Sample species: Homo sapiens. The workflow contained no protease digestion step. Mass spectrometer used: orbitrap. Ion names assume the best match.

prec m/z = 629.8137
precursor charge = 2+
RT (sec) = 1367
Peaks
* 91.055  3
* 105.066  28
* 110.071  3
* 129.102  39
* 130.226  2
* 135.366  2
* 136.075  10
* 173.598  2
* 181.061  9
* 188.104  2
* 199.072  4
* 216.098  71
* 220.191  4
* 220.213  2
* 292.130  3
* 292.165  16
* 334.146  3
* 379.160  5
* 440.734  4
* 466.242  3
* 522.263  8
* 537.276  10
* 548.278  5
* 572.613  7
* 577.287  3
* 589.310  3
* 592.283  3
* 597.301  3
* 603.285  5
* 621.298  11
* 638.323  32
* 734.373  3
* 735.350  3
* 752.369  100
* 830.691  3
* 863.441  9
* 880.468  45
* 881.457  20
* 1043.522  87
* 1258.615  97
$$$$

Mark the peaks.
752.369: y_6, 1258.615: prec, 1043.522: y_8, 216.098: b_2, 880.468: y_7, 638.323: y_5, 292.165: int(YK), 621.298: b_5, 136.075: immonium Y, 537.276: y_4, 863.441: y_7-NH3, 522.263: y_8++, 603.285: b_5-H2O, 379.160: b_3, 440.734: y_7++, 199.072: b_2-NH3, 735.350: y_6-NH3, 466.242: y_3, 292.130: y_2-H2O, 577.287: y_9-H2O++, 188.104: a_2

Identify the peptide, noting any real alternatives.
SQYKNTARQY (secure, 99%)

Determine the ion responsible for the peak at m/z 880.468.
Identity of m/z 880.468: y_7 - the last 7 residues (KNTARQY), charge 1+.